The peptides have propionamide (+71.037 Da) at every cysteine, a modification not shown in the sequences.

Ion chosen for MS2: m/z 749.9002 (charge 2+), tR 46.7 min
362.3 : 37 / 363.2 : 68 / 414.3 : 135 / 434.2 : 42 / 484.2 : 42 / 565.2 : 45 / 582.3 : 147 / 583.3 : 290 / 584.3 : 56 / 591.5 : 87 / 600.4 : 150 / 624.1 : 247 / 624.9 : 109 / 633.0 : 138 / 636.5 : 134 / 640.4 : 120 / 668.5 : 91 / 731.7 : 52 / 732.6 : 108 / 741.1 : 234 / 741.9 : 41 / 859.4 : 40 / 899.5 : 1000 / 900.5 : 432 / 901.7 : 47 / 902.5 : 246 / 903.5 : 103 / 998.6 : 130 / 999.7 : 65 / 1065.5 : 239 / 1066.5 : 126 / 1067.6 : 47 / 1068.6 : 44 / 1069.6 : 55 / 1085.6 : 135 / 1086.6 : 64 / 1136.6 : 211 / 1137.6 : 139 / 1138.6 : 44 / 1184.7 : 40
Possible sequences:
- LNSN(+0.98)AVPM(+15.99)QLPIGK (60%)
- LN(+0.98)SNAVPM(+15.99)QLPIGK (25%)
Species: Clostridioides difficile
Peak labels (best match): 414.3 y4+, 484.2 b5-NH3+, 582.3 b6-H2O+, 583.3 b6-NH3+, 584.3 b6-NH3+ isotope, 600.4 b6+, 636.5 y12++, 741.1 parent-H2O++, 899.5 y8+, 900.5 y8+ isotope, 998.6 y9+, 999.7 y9+ isotope, 1069.6 y10+, 1085.6 b10+, 1086.6 b10+ isotope, 1184.7 y11+

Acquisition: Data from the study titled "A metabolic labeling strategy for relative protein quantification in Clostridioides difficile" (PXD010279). Sample organism: Clostridioides difficile 630. Conditions of this sample: strain: 630Δerm; material: cells; extract: cytosolic protein fraction; medium: brain heart infusion (BHI) complex medium; time: late exponential phase; internal standard: 15N-labelled cells grown on 15N-CDCM. Cleavage enzyme: trypsin. Acquisition: CID on LTQ Orbitrap Velos. Fragments were measured at unit resolution, so match them within 0.5 m/z.